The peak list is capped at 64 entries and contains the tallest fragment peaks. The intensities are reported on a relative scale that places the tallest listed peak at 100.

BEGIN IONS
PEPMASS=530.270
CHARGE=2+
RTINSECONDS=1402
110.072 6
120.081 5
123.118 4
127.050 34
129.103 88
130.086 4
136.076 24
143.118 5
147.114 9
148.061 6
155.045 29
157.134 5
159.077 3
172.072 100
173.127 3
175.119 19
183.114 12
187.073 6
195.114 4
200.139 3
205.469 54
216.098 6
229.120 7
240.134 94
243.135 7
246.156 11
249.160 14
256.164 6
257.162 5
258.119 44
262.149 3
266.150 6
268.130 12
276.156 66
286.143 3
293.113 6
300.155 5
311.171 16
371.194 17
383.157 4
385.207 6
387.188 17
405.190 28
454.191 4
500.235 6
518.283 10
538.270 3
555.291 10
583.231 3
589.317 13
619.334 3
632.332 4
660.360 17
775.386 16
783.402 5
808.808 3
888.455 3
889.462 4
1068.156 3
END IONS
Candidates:
* GNLDAALEKE (99%)
Mods: none; Chemical formula: C44H74N12O18; Share of listed intensity explained: 37%; Bonds covered: 7 of 9; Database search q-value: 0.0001; Species: Pyrococcus furiosus; Observed mass: 1058.525 Da; Stretches of unproven order: G1-N2, L7-E8
Fragment assignments:
- 172.072: b2
- 276.156: y2
- 155.045: b2-NH3
- 660.360: y6
- 371.194: int. LDAA
- 387.188: y3-H2O
- 775.386: y7
- 589.317: y5
- 268.130: b3-NH3
- 518.283: y4
- 256.164: int. AAL
- 385.207: int. AALE
- 148.061: y1
- 300.155: int. LDA
- 257.162: a3
- 383.157: b4-NH3
- 454.191: b5-NH3
- 888.455: y8

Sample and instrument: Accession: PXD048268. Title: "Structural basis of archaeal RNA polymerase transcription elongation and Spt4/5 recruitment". Taxonomy: Pyrococcus furiosus. Enzyme used for proteolysis: trypsin. The peptides were measured on Q Exactive HF.